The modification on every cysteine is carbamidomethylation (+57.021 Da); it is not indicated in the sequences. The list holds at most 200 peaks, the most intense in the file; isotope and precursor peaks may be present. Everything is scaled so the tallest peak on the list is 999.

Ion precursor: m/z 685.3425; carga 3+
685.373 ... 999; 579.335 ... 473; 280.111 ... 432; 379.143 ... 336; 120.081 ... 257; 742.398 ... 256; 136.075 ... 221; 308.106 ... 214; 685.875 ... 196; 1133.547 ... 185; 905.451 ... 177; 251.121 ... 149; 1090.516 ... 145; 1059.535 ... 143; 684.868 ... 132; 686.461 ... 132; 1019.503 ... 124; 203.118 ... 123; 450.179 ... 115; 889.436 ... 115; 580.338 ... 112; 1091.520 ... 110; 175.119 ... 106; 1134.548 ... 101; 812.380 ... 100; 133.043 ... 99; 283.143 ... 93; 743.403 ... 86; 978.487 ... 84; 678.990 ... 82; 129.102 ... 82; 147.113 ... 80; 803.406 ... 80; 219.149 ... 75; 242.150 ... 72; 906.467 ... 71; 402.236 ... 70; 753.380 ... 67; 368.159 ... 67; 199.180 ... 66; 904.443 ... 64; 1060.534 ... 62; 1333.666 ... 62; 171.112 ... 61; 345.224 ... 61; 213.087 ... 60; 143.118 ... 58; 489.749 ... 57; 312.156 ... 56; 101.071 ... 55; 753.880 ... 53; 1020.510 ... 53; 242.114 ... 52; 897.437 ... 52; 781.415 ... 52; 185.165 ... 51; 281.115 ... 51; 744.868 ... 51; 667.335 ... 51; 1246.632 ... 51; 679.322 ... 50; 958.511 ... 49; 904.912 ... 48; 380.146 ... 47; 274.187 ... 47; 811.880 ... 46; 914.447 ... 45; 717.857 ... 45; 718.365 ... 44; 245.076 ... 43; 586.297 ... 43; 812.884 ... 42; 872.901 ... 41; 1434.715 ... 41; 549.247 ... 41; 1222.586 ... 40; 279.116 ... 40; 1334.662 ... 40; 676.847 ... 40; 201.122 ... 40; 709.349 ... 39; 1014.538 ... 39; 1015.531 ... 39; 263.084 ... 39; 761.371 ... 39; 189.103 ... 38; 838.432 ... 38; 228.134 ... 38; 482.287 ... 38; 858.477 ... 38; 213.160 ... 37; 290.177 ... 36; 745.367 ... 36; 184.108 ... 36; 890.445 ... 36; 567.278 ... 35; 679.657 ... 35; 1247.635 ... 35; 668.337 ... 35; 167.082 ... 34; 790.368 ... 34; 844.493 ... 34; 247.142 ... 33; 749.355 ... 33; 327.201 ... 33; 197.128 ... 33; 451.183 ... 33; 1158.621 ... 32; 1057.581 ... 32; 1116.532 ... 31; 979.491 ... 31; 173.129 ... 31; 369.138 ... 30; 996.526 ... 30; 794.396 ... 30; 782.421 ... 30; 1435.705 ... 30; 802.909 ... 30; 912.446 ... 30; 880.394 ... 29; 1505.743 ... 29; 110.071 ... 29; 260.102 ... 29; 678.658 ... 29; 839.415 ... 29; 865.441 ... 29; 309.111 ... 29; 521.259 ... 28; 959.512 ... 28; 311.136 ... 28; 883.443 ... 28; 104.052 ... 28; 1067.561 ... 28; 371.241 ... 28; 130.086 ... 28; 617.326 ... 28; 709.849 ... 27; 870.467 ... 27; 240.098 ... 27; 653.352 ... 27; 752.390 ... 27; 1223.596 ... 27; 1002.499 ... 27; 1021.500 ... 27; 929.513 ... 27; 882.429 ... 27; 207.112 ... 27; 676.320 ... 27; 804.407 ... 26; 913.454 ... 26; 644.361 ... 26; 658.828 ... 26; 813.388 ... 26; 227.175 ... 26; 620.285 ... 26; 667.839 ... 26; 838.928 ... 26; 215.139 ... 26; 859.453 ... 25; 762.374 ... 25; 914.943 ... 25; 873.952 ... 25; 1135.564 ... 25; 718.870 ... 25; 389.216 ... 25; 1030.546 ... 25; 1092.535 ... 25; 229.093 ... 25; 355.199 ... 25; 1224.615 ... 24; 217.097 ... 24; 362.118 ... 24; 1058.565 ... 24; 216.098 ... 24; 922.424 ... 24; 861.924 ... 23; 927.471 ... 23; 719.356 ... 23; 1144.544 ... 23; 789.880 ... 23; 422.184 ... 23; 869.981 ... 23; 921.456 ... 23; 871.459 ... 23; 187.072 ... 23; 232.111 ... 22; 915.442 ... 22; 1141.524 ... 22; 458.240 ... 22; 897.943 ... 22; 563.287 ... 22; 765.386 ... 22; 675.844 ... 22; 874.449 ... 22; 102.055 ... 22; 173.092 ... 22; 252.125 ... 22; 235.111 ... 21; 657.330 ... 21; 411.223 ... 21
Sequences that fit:
1) CFAAVATSLNNYYPHAVR	fairly high
Mass error: +10.5 ppm
Matched intensity: 42%
Backbone bonds with an ion: 15 of 17
Precursor neutral mass: 2053.006 Da
Residues whose order the peaks leave open: C1-F2, N11-Y12
Peaks accounted for: [(110.071, "imm H"), (120.081, "imm F"), (133.043, "a1+"), (136.075, "imm Y"), (143.118, "AV-CO internal"), (171.112, "AV internal"), (173.092, "AT internal"), (173.129, "SL-CO internal"), (175.119, "y1+"), (201.122, "SL internal"), (228.134, "LN internal"), (229.093, "NN internal"), (242.150, "AAV internal"), (274.187, "y2+"), (280.111, "a2+"), (281.115, "a2+ isotope"), (308.106, "b2+"), (309.111, "b2+ isotope"), (345.224, "y3+"), (379.143, "b3+"), (380.146, "b3+ isotope"), (389.216, "FAAV internal"), (422.184, "a4+"), (450.179, "b4+"), (451.183, "b4+ isotope"), (482.287, "y4+"), (549.247, "b5+"), (567.278, "y9++"), (579.335, "y5+"), (580.338, "y5+ isotope"), (620.285, "b6+"), (658.828, "y11-NH3++"), (667.335, "y11++"), (667.839, "y11++ isotope"), (668.337, "y11++ 2nd isotope"), (709.349, "y12-NH3++"), (709.849, "y12-NH3++ isotope"), (717.857, "y12++"), (718.365, "y12++ isotope"), (718.870, "y12++ 2nd isotope"), (742.398, "y6+"), (743.403, "y6+ isotope"), (744.868, "y13-NH3++"), (745.367, "y13-NH3++ isotope"), (753.380, "y13++"), (753.880, "y13++ isotope"), (794.396, "y14-NH3++"), (802.909, "y14++"), (838.432, "y15++"), (838.928, "y15++ isotope"), (865.441, "y16-NH3++"), (873.952, "y16++"), (874.449, "y16++ isotope"), (921.456, "b9+"), (1019.503, "y8+"), (1020.510, "y8+ isotope"), (1116.532, "y9-NH3+"), (1133.547, "y9+"), (1134.548, "y9+ isotope"), (1246.632, "y10+"), (1247.635, "y10+ isotope"), (1333.666, "y11+"), (1334.662, "y11+ isotope"), (1434.715, "y12+"), (1505.743, "y13+")]

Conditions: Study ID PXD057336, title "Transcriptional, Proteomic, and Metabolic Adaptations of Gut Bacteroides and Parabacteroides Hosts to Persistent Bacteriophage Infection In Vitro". Digested with trypsin. Instrument: Orbitrap Exploris 480; fragmentation: HCD.